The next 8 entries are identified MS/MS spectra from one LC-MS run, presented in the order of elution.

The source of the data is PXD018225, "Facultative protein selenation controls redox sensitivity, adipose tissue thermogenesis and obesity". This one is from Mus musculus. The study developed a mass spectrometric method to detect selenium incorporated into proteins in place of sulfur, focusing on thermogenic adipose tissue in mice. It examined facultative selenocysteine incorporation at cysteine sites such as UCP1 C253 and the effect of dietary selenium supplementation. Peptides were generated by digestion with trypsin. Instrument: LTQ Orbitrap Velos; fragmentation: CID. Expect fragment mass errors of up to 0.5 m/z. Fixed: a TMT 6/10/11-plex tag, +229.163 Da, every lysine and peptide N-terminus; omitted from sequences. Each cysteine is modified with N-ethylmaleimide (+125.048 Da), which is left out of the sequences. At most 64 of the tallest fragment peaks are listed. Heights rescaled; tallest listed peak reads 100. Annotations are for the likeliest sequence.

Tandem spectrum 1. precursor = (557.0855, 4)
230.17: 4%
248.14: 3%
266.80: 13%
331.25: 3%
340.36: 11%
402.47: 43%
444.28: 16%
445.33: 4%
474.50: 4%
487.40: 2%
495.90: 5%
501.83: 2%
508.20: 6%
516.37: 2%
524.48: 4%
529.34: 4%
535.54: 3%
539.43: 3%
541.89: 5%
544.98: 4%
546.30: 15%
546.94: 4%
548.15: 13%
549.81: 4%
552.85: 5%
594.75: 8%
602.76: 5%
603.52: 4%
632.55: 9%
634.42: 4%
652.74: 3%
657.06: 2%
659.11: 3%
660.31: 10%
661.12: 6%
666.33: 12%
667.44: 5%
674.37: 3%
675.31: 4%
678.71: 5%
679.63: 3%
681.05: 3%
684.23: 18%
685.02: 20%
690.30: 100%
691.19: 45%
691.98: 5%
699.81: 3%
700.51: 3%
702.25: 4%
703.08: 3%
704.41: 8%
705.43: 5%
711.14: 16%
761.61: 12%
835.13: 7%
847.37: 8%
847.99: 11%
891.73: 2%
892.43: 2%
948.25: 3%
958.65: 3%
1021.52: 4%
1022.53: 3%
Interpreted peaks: y2(2+) at 266.80 | y6(3+) at 402.47 | b2 at 444.28 | b2 isotope at 445.33 | a3 at 529.34 | y12(3+) at 632.55 | b4 at 704.41 | b4 isotope at 705.43 | y8(2+) at 711.14 | y9(2+) at 761.61 | y10(2+) at 835.13 | b6 at 892.43 | y12(2+) at 948.25 | b7 at 1021.52 | b7 isotope at 1022.53
Best hit: TLLFTSEGEKEKR
Reliability: 99%

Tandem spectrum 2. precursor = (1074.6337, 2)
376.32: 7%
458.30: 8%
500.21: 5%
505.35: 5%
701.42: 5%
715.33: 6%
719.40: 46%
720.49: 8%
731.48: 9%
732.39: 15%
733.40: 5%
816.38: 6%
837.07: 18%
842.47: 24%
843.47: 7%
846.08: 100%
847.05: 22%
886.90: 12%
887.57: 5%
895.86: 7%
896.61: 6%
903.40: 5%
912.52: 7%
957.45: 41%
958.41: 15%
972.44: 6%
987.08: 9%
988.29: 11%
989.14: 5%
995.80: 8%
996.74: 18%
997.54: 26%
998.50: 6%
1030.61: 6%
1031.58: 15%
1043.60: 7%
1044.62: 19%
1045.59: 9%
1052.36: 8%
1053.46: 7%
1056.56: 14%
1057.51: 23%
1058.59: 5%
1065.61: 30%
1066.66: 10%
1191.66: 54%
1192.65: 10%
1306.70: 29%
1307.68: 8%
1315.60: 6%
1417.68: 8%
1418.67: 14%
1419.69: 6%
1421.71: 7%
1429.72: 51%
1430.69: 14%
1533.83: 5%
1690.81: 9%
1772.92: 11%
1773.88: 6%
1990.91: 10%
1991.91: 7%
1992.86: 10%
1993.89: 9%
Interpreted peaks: y1 at 376.32 | b2 at 458.30 | y2 at 505.35 | y4-H2O at 701.42 | b8(2+) at 715.33 | y4 at 719.40 | y4 isotope at 720.49 | y5-H2O at 816.38 | y10-H2O(2+) at 837.07 | b5 at 842.47 | b5 isotope at 843.47 | y10(2+) at 846.08 | b11(2+) at 886.90 | y11(2+) at 903.40 | b6 at 957.45 | b6 isotope at 958.41 | precursor-H2O(2+) at 1065.61 | y6 at 1191.66 | y6 isotope at 1192.65 | y7 at 1306.70 | y7 isotope at 1307.68 | y8 at 1421.71 | b8 at 1429.72 | b8 isotope at 1430.69 | y10 at 1690.81 | b11 at 1772.92 | b11 isotope at 1773.88
Best hit: LDLRDDKDTIEK
Reliability: 99%

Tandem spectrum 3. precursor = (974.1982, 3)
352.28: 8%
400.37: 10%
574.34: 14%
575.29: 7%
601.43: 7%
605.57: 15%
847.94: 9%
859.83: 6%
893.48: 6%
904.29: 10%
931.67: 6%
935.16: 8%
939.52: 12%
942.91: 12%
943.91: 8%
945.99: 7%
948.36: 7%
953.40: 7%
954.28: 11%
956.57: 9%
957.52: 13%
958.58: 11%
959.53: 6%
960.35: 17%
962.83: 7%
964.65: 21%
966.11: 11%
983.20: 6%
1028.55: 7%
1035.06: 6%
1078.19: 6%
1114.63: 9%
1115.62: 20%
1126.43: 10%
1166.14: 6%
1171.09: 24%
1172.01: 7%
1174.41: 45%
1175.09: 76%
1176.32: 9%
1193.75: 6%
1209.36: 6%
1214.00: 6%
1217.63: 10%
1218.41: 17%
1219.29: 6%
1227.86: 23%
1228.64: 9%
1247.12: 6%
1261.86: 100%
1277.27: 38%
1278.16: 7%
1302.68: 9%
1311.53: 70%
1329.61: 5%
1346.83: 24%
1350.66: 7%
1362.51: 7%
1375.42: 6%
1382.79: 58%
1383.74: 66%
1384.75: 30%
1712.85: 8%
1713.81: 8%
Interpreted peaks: y3-NH3 at 352.28 | b2 at 400.37 | b4 at 574.34 | b10(2+) at 605.57 | b17(2+) at 904.29 | b8 at 956.57 | y20(2+) at 983.20 | y11 at 1114.63 | b23(2+) at 1171.09 | y24(2+) at 1174.41 | y25(2+) at 1217.63 | y12 at 1227.86 | b12-NH3 at 1346.83 | y14-NH3 at 1382.79
Best hit: AVSSPPTSPRPGSAATISSSASNIVPPR
Reliability: 90%

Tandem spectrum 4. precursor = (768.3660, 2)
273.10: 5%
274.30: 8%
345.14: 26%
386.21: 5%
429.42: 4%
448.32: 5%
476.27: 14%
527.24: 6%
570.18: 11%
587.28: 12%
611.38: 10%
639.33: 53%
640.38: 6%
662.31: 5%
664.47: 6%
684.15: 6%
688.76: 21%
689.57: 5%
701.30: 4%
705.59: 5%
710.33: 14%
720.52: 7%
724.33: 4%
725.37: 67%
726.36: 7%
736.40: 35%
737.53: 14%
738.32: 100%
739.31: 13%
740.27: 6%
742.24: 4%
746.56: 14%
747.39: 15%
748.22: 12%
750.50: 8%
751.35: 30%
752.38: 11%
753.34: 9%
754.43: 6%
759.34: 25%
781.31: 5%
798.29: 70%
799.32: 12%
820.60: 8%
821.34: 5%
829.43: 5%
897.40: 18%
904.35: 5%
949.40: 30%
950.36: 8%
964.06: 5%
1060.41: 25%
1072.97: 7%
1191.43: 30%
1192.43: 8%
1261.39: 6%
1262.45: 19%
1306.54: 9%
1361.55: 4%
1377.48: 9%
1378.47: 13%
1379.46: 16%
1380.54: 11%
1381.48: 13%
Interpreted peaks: b1 at 345.14 | y2-NH3 at 386.21 | a2 at 448.32 | b2 at 476.27 | y4-NH3 at 570.18 | y4 at 587.28 | a3 at 611.38 | b3 at 639.33 | b3 isotope at 640.38 | y5-NH3 at 684.15 | y5 at 701.30 | a4 at 710.33 | b4 at 738.32 | b4 isotope at 739.31 | precursor-H2O(2+) at 759.34 | y6-NH3 at 781.31 | y6 at 798.29 | y6 isotope at 799.32 | y7 at 897.40 | b6 at 949.40 | b6 isotope at 950.36 | y8 at 1060.41 | y9 at 1191.43 | y9 isotope at 1192.43 | b9 at 1361.55
Best hit: DMYVPNPSCR
Reliability: 99%

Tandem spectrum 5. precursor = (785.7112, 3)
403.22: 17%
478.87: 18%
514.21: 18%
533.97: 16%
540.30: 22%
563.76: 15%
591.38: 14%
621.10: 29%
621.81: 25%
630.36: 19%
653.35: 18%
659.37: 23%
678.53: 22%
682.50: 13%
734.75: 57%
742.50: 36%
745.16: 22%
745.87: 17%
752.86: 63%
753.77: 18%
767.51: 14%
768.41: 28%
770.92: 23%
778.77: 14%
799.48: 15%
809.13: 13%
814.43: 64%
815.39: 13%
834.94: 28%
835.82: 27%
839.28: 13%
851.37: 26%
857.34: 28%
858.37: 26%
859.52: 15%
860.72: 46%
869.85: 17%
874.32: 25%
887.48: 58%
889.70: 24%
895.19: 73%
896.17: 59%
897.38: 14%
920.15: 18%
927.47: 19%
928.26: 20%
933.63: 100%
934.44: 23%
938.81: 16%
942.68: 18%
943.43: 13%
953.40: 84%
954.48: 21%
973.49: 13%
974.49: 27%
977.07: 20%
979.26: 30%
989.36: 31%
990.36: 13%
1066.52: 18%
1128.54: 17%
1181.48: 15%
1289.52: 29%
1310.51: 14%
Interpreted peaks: y2 at 403.22 | y9(2+) at 533.97 | y3 at 540.30 | y10(2+) at 591.38 | y4 at 653.35 | b5 at 659.37 | y13(2+) at 734.75 | y5 at 768.41 | y6 at 839.28 | b7 at 887.48 | y8 at 953.40 | y8 isotope at 954.48 | b8 at 974.49 | b18(2+) at 977.07 | y9 at 1066.52 | y10 at 1181.48 | b11 at 1289.52 | y11 at 1310.51
Best hit: AATGEEVSAEDLGGADLHCR
Reliability: 99%

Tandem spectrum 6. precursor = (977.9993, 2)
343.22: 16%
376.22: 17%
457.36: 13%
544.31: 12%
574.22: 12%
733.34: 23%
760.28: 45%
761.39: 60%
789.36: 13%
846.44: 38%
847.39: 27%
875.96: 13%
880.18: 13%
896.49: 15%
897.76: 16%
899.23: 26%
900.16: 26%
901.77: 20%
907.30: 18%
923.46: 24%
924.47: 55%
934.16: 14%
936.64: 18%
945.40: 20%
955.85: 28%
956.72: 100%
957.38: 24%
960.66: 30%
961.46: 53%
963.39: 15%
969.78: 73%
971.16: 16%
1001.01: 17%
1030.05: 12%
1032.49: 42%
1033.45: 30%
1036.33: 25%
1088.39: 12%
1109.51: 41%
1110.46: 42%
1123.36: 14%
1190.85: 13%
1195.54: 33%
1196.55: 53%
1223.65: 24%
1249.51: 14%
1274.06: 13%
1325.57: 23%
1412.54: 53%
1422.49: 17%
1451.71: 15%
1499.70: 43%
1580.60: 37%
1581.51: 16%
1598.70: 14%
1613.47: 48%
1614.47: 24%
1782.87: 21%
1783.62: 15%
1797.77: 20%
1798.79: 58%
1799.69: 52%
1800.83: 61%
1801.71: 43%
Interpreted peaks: b1 at 343.22 | y1 at 376.22 | b2 at 457.36 | b3 at 544.31 | y3 at 733.34 | b5 at 760.28 | y4 at 846.44 | b6 at 923.46 | y5-H2O at 957.38 | b7-NH3 at 963.39 | precursor-NH3(2+) at 969.78 | y6 at 1032.49 | y6 isotope at 1033.45 | b8 at 1109.51 | y7 at 1195.54
Best hit: LNSSEYGELCEK
Reliability: 99%

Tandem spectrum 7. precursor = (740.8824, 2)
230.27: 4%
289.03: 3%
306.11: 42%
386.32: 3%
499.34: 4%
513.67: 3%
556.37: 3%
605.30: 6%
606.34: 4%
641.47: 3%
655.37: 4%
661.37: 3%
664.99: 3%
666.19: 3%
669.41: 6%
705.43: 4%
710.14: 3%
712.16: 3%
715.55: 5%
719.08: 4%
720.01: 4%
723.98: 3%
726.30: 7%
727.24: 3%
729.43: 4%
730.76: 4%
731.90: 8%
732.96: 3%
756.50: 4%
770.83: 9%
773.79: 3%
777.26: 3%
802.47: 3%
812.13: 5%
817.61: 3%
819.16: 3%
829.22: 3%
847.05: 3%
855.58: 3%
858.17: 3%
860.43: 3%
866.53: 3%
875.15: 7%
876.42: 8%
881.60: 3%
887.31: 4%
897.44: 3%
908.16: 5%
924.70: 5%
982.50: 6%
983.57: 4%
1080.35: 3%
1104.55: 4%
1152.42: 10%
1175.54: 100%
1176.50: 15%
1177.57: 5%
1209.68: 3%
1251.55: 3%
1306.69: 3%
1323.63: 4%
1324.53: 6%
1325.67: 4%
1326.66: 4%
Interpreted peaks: y2-NH3 at 289.03 | y2 at 306.11 | b2 at 386.32 | b3 at 499.34 | b4 at 556.37 | b5 at 669.41 | precursor-H2O(2+) at 731.90 | b6 at 897.44 | y7 at 982.50 | y7 isotope at 983.57 | y9 at 1152.42 | b8 at 1175.54 | b8 isotope at 1176.50 | b9 at 1306.69
Best hit: VGLGICYDMR
Reliability: 99%

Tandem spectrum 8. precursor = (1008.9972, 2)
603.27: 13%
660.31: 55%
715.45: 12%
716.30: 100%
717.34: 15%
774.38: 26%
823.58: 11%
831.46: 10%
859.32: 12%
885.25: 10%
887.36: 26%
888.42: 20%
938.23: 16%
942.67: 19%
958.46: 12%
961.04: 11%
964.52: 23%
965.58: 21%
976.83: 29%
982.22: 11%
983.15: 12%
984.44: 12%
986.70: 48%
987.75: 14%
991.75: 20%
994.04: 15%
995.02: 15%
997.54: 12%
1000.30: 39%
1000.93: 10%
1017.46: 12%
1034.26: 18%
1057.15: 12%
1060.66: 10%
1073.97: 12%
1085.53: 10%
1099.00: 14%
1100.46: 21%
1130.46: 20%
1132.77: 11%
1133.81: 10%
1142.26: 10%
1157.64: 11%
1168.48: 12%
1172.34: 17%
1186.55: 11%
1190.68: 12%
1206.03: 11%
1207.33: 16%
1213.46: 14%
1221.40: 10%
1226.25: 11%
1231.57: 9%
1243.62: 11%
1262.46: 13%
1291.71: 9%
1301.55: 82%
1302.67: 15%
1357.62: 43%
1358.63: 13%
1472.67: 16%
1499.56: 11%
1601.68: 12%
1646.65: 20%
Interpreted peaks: b3 at 660.31 | y6 at 716.30 | y6 isotope at 717.34 | b4 at 774.38 | y7 at 831.46 | a5 at 859.32 | b5 at 887.36 | y8 at 1017.46 | y9 at 1130.46 | b7-H2O at 1168.48 | b7 at 1186.55 | y10 at 1243.62 | b8 at 1301.55 | b8 isotope at 1302.67 | y11 at 1357.62 | y11 isotope at 1358.63 | y12 at 1472.67 | y13 at 1601.68
Best hit: WEDNIIWDAQNMPR
Reliability: 99%